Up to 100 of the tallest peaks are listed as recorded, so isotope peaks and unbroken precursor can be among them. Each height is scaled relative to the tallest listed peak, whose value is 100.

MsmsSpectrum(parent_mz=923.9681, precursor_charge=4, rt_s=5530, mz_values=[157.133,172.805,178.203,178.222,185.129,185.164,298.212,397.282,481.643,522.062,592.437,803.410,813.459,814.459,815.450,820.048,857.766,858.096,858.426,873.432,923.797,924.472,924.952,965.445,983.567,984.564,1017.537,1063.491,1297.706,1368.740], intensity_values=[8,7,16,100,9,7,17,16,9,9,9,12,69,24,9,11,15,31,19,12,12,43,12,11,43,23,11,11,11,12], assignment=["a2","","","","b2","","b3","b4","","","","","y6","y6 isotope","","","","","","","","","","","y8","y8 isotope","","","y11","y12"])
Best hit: AILVVFANKQDMEQAMTSSEMANSLGLPALK[GG]DR, 60%
Precursor neutral mass: 3691.843 Da

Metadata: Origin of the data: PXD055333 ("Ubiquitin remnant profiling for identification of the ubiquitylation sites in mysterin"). The sample was prepared from Homo sapiens. Recorded for this sample: strain: HEK293T; material: cells; genotype: mysterin RING finger mutant (H4014N) overexpression; extract: K-ε-GG ubiquitin remnant peptide enrichment. Proteolysis was carried out with trypsin. Mass spectrometer: Orbitrap Fusion Lumos. Fragmentation method: HCD.